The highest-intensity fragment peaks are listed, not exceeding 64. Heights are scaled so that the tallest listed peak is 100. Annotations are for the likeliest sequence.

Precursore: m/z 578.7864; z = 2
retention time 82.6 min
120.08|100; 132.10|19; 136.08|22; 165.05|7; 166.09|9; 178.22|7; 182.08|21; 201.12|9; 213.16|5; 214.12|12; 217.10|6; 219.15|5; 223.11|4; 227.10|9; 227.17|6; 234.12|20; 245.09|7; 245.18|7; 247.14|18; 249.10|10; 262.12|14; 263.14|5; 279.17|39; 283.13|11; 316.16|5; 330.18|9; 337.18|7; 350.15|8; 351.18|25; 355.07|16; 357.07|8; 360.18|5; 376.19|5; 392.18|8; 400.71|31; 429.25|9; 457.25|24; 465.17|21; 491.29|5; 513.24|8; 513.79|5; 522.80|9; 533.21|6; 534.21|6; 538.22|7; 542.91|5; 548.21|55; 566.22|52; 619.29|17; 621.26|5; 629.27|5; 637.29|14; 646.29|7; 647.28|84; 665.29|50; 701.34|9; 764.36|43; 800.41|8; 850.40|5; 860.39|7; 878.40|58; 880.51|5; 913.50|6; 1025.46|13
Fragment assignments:
mz,ion
132.10,y1 +L
279.17,y2 +F
249.10,b2 +(pyro)-QH
350.15,b3 +T
465.17,b4 +D
566.22,b5 +T
665.29,b6 +V
764.36,b7 +V
878.40,b8 +N
1025.46,b9 +F
513.24,b9^2+
376.19,y3-17
548.21,b5-18
647.28,b6-18
860.39,b8-18
538.22,a5
637.29,a6
201.12,internal TV
214.12,internal VN
234.12,internal NF-28
262.12,internal NF
120.08,Imm-F
Top hit: (pyro)-QHTDTVVNFL (confident)
Modifications: cyclisation to pyroglutamate on the N-terminus
Formula: C52H77N13O17
Monoisotopic mass: 1155.5560 Da
Backbone bonds with an ion: 8 of 9
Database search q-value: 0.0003
Precursor neutral mass: 1155.558 Da
Residues whose order the peaks leave open: Q1-H2

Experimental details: Organism(s): Homo sapiens. HLA-I immunoprecipitation from isolated hepatocytes; peptides eluted with 0.15% TFA, 10 kDa filtered, C18/HLB desalted; nanoLC (50 cm C18, 2 h gradient) on Orbitrap Fusion Lumos, positive mode, DDA with HCD fragmentation. Sample conditions: extract: HLA-I bound peptides (immunoprecipitation). Measurement was carried out with no protease digestion. Instrument: Orbitrap Fusion Lumos, HCD.